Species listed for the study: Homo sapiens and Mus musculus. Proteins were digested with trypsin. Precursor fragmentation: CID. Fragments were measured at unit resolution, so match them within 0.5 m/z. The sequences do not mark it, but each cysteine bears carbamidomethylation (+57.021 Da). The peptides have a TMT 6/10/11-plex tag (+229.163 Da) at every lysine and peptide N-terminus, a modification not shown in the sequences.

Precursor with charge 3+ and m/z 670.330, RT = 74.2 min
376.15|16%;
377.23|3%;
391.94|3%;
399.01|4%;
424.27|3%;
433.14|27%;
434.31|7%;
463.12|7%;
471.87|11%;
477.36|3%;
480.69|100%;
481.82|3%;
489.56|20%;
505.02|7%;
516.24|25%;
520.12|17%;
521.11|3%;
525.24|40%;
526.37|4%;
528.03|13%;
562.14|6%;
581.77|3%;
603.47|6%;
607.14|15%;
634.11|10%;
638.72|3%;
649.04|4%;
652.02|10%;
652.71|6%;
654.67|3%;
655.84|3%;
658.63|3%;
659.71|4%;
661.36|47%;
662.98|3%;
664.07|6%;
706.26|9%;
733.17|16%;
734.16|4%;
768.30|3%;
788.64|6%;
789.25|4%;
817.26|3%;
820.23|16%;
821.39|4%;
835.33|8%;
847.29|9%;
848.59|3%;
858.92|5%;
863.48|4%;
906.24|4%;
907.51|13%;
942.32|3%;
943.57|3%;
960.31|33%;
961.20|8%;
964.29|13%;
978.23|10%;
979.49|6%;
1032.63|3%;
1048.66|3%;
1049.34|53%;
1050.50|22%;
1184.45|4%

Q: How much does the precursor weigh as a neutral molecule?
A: The calculation (m/z − 1.00728) × 3 returns 2007.968 Da.

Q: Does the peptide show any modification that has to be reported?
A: Modifications to report: none.

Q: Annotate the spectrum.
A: y1 +K at 376.15; y2 +G at 433.14; y3 +E at 562.14; y7 at 960.31; y7^2+ at 480.69; y9^2+ +MA at 581.77; b4 at 661.36; b6 +GE at 847.29; b7 +M at 978.23; b7^2+ at 489.56; b8 +A at 1049.34; b8^2+ at 525.24; b11^2+ +PGD at 659.71; b14^2+ +EEG at 817.26; y7-H2O at 942.32; y8^2+ or b8-H2O^2+ at 516.24; y1 isotope at 377.23; y2 isotope at 434.31; y7 isotope at 961.20; b8 isotope at 1050.50

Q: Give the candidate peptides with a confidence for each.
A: VSMNGEMAPGDEEGK
Conf.: almost certain

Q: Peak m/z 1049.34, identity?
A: The peak at m/z 1049.34 is assigned to b8, which represents the first 8 residues (VSMNGEMA), charge 1+.

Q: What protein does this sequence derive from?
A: LIM and calponin homology domains-containing protein 1 (Limch1, Q3UH68, Mus musculus), residues 560 to 574.

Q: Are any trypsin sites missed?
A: Missed sites: 0.